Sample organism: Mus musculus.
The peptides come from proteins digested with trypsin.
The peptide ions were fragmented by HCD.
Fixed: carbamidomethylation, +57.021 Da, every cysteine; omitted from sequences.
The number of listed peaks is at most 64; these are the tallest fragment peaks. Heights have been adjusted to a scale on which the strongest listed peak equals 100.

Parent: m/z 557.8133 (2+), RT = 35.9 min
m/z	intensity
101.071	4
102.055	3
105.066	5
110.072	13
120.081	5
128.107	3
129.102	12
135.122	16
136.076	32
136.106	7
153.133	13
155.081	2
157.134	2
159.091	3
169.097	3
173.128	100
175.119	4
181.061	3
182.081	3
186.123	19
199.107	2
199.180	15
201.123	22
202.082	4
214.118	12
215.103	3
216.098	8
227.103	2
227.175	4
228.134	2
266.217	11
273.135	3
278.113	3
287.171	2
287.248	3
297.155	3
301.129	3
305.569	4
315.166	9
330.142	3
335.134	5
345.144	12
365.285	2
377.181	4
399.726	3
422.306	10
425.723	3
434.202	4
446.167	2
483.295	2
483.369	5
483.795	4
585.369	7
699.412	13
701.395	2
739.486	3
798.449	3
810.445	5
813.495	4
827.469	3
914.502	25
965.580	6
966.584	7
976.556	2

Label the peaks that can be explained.
153.133 y1+ +K(+6) | 266.217 y2+ +L | 365.285 y3+ +V | 422.306 y4+ +G | 585.369 y5+ +Y | 699.412 y6+ +N | 827.469 y7+ +Q | 914.502 y8+ +S | 201.123 b2+ +SL | 135.122 y1-H2O+ | 136.106 y1-NH3+ | 810.445 y7-NH3+ | 173.128 a2+ | 216.098 int(SQ) | 278.113 int(NY) | 330.142 int(SQN) | 335.134 int(NYG) | 434.202 int(NYGV) | 101.071 imm. Q | 136.076 imm. Y

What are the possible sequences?
SLSQNYGVLK(+6)
Match confidence: 0.99